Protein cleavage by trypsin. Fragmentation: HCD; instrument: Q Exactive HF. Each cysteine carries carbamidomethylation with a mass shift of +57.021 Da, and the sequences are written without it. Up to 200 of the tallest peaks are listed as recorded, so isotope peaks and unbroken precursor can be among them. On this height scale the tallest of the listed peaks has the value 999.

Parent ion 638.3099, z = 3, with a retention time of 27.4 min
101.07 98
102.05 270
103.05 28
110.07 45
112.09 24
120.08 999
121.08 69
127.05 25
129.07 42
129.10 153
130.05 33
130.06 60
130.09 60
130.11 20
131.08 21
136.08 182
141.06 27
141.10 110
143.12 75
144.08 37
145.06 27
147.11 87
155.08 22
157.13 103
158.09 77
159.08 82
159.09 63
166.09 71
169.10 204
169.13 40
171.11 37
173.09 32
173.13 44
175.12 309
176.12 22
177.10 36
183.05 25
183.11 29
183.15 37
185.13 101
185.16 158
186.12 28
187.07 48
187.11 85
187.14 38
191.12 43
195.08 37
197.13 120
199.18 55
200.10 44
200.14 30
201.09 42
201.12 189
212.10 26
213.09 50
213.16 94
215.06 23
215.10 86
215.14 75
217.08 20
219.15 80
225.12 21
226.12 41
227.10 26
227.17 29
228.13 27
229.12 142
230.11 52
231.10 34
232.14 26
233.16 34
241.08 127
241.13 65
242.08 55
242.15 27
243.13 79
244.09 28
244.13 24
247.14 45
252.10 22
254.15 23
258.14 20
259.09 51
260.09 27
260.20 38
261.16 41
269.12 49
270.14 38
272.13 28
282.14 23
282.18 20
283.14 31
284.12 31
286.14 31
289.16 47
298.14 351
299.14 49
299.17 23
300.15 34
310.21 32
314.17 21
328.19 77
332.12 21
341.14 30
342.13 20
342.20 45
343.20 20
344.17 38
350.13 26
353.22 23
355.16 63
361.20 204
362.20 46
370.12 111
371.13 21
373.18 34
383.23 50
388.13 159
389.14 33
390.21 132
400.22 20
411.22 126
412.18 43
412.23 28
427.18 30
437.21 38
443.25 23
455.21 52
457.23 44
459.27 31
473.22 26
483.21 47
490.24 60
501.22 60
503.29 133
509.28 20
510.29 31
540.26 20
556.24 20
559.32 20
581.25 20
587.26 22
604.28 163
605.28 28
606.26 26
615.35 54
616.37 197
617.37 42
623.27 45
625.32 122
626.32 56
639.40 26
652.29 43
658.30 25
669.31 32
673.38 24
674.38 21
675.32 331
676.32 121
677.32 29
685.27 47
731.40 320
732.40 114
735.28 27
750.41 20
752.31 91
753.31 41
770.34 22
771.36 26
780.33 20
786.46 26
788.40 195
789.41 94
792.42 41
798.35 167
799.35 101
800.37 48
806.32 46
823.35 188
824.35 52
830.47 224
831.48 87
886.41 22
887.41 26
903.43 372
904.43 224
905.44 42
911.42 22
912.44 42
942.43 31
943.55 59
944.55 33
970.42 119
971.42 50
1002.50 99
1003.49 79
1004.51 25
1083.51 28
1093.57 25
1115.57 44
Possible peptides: {"EEEIPAELVDLANEWR": "highly likely"}
Mods: none; Elemental formula: C84H129N21O30; Monoisotopic mass: 1911.9214 Da; Cleavages seen: 13 of 15; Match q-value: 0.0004; Precursor neutral mass: 1911.908 Da; Residues the ladder does not order: P5-A6
Marked peaks: a_1 at 102.05, imm R-NH3 at 112.09, y_1-NH3 at 158.09, imm W at 159.09, y_1 at 175.12, y_1 isotope at 176.12, a_2 at 231.10, b_2-H2O at 241.08, b_2 at 259.09, IPA internal at 282.18, PAE internal at 298.14, PAE internal isotope at 299.14, LAN internal at 299.17, DLA internal at 300.15, AEL internal at 314.17, LVD internal at 328.19, ELV internal at 342.20, y_2-NH3 at 344.17, y_2 at 361.20, y_2 isotope at 362.20, b_3-H2O at 370.12, b_3-H2O isotope at 371.13, b_3 at 388.13, b_3 isotope at 389.14, EIPA internal at 411.22, EIPA internal isotope at 412.23, y_3-NH3 at 473.22, b_4-H2O at 483.21, y_3 at 490.24, b_4 at 501.22, PAELV internal at 510.29, y_4-NH3 at 587.26, y_4 at 604.28, PAELVD internal at 625.32, PAELVD internal isotope at 626.32, y_5-NH3 at 658.30, b_6 at 669.31, y_5 at 675.32, y_5 isotope at 676.32, b_7-H2O at 780.33, y_6 at 788.40, y_6 isotope at 789.41, b_7 at 798.35, b_7 isotope at 799.35, y_7-NH3 at 886.41, y_7 at 903.43, y_7 isotope at 904.43, y_8 at 1002.50, y_8 isotope at 1003.49, y_9 at 1115.57